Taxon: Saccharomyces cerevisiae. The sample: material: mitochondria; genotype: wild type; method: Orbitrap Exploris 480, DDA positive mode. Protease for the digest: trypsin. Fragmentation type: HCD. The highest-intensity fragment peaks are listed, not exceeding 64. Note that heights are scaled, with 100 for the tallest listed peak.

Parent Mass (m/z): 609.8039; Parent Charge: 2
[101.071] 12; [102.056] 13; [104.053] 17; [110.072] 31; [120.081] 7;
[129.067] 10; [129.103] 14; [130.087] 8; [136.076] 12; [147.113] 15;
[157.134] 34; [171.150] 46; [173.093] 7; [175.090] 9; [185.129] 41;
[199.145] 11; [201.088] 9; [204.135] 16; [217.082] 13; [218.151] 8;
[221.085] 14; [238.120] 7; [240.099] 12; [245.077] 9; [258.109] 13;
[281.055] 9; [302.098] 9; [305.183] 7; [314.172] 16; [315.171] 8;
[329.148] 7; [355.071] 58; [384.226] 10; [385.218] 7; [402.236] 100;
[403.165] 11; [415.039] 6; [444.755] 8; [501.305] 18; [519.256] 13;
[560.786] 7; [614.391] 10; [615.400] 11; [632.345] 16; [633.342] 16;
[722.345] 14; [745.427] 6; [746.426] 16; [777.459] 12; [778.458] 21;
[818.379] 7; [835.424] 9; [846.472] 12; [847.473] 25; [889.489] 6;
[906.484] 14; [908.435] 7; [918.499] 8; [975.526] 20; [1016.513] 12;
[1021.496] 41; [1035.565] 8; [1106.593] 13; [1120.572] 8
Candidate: N(deam)EGATLITGGER
Reliability: 0.85
Other possibilities: something else (prob. 0.15)
Modifications: deamidation on N1 | Formula: C49H83N15O21 | Precursor mass error: +3.7 ppm | Backbone bonds with an ion: 6 of 11 | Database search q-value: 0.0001 | Measured neutral mass: 1217.593 Da | Order not shown by the fragments: N1-E2, T8-R12
Peak labels:
[101.071] 12 [unassigned]; [102.056] 13 [imm. E]; [104.053] 17 [unassigned]; [110.072] 31 [unassigned]; [120.081] 7 [unassigned];
[129.067] 10 [unassigned]; [129.103] 14 [unassigned]; [130.087] 8 [unassigned]; [136.076] 12 [unassigned]; [147.113] 15 [unassigned];
[157.134] 34 [unassigned]; [171.150] 46 [unassigned]; [173.093] 7 [unassigned]; [175.090] 9 [unassigned]; [185.129] 41 [unassigned];
[199.145] 11 [unassigned]; [201.088] 9 [unassigned]; [204.135] 16 [unassigned]; [217.082] 13 [a(2)+]; [218.151] 8 [unassigned];
[221.085] 14 [unassigned]; [238.120] 7 [unassigned]; [240.099] 12 [unassigned]; [245.077] 9 [b(2)+]; [258.109] 13 [unassigned];
[281.055] 9 [unassigned]; [302.098] 9 [b(3)+]; [305.183] 7 [unassigned]; [314.172] 16 [unassigned]; [315.171] 8 [unassigned];
[329.148] 7 [unassigned]; [355.071] 58 [unassigned]; [384.226] 10 [unassigned]; [385.218] 7 [unassigned]; [402.236] 100 [unassigned];
[403.165] 11 [unassigned]; [415.039] 6 [unassigned]; [444.755] 8 [unassigned]; [501.305] 18 [unassigned]; [519.256] 13 [y(5)+];
[560.786] 7 [unassigned]; [614.391] 10 [unassigned]; [615.400] 11 [unassigned]; [632.345] 16 [y(6)+]; [633.342] 16 [unassigned];
[722.345] 14 [unassigned]; [745.427] 6 [y(7)+]; [746.426] 16 [unassigned]; [777.459] 12 [unassigned]; [778.458] 21 [unassigned];
[818.379] 7 [unassigned]; [835.424] 9 [unassigned]; [846.472] 12 [y(8)+]; [847.473] 25 [unassigned]; [889.489] 6 [unassigned];
[906.484] 14 [unassigned]; [908.435] 7 [unassigned]; [918.499] 8 [unassigned]; [975.526] 20 [unassigned]; [1016.513] 12 [unassigned];
[1021.496] 41 [unassigned]; [1035.565] 8 [unassigned]; [1106.593] 13 [unassigned]; [1120.572] 8 [unassigned]